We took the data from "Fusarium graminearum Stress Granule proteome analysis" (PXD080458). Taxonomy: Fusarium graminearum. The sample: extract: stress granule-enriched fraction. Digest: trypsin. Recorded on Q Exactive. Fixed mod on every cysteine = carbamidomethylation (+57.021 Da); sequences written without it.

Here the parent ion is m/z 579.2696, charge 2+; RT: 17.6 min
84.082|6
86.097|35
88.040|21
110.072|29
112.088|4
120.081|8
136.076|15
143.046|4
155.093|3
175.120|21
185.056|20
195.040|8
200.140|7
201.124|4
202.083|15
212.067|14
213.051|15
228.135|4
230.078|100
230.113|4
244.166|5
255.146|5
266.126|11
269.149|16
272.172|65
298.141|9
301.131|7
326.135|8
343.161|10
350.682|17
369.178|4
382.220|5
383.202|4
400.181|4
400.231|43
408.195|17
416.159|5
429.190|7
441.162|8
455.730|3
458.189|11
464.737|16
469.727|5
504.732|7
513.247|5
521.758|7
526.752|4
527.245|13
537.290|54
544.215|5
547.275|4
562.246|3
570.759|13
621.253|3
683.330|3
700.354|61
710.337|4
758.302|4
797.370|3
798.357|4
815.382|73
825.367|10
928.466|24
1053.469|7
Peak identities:
175.12  y1
272.17  y2
400.23  y3
537.29  y4
269.15  y4++
700.35  y5
350.68  y5++
815.38  y6
408.20  y6++
928.47  y7
464.74  y7++
521.76  y8++
230.08  b2
343.16  b3
458.19  b4
621.25  b5
255.15  y2-NH3
382.22  y3-H2O
383.20  y3-NH3
683.33  y5-NH3
797.37  y6-H2O
798.36  y6-NH3
455.73  y7-H2O++
513.25  y8-NH3++
212.07  b2-H2O
213.05  b2-NH3
326.14  b3-NH3
441.16  b4-NH3
88.04  a1
202.08  a2
570.76  precursor-NH3++
200.14  internal NL-CO
228.14  internal NL
266.13  internal HQ
301.13  internal YH
416.16  internal DYH
429.19  internal YHQ
544.22  internal DYHQ
86.10  imm. L/I
110.07  imm. H
112.09  imm. R-NH3
136.08  imm. Y
Putative peptide: DNLDYHQPR
Assignment confidence: 99%
Modified residues: none; Elemental formula: C49H72N16O17; Precursor error: -1.3 ppm; Bonds covered: 8 of 8; Protein: Oxidoreductase (FUG_LOCUS18660, A0A2H3GMG6); Species: Gibberella zeae; Precursor neutral mass: 1156.525 Da; Order taken from the database: none